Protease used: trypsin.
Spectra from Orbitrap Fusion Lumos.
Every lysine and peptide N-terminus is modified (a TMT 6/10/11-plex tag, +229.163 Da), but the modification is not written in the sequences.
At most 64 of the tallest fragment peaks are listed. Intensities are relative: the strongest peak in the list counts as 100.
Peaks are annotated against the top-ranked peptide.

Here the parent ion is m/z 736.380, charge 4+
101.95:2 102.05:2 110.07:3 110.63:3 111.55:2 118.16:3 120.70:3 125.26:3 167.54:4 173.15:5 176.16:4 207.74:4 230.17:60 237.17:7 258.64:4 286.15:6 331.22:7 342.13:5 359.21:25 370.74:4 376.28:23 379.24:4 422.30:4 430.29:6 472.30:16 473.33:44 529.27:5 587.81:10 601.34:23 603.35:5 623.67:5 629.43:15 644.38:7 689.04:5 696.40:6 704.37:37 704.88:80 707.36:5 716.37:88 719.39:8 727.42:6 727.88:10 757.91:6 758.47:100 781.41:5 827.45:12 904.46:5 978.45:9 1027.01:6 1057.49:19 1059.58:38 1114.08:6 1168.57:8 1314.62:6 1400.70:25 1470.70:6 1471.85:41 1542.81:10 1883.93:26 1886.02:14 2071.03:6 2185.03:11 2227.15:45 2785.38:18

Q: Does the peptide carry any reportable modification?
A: No.

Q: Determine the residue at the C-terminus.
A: That is lysine (K).

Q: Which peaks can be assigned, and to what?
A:
ion	m/z
Imm-E	102.05
whole tag	230.17
y2²⁺	237.17
int ER	286.15
a1	331.22
int EDP	342.13
b1	359.21
y4-H2O²⁺	370.74
y1	376.28
b2	472.30
y2	473.33
y7²⁺	587.81
b3	601.34
y3	629.43
b4	716.37
y4	758.47
int PEDQK	827.45
b7	1057.49
y6	1059.58
y14²⁺	1114.08
y9	1400.70
b9	1542.81
b12	1883.93
y11	1886.02
b14	2185.03
y14	2227.15

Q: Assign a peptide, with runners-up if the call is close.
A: EIEDPEDQKPEDWDERPK, confident, 99%

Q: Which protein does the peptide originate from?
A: Calnexin (CANX, P24643), residues 276 to 293.

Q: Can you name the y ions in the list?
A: y1, y2, y3, y4, y6, y7, y9, y11 and y14.

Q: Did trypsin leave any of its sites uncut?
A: No.

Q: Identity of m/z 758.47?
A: Assignment for m/z 758.47: y4, i.e. the last 4 residues (ERPK), charge 1+.